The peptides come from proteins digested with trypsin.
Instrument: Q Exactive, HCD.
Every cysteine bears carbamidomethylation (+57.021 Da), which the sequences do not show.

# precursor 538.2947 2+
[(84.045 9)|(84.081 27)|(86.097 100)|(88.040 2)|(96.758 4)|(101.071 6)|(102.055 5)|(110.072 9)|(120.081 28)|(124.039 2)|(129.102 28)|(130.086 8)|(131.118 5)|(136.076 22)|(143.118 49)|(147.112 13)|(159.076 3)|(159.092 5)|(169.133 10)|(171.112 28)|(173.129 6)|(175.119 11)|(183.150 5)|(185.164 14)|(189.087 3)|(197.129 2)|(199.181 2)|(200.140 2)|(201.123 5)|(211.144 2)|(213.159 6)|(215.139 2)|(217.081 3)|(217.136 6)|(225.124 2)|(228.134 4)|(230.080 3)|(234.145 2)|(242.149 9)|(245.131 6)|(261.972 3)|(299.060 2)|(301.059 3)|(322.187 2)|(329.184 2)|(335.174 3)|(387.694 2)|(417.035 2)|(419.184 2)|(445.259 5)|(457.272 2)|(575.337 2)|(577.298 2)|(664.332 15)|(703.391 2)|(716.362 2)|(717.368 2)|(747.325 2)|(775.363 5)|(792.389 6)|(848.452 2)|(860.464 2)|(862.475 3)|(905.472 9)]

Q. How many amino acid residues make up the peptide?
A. 10 amino acid residues.

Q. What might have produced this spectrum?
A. AVLQSLEGMK (confidence 99%)

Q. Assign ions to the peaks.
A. immonium L/I 86.097, a2 143.118, y1-H2O 129.102, b2 171.112, immonium K-NH3 84.081, y6 664.332, internal VL-CO 185.164, y1 147.112, immonium E-H2O 84.045, y8 905.472, internal LQ 242.149, y1-NH3 130.086, internal VL 213.159, immonium Q 101.071, y7 792.389, internal SL-CO 173.129, immonium E 102.055, internal SL 201.123, y7-NH3 775.363, y3 335.174, y5 577.298, y7-H2O 2+ 387.694

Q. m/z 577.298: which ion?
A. Peak at m/z 577.298, assigned y5: the last 5 residues (LEGMK), charge 1+.

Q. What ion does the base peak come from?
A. m/z 86.097: immonium L/I, the immonium ion of leucine or isoleucine.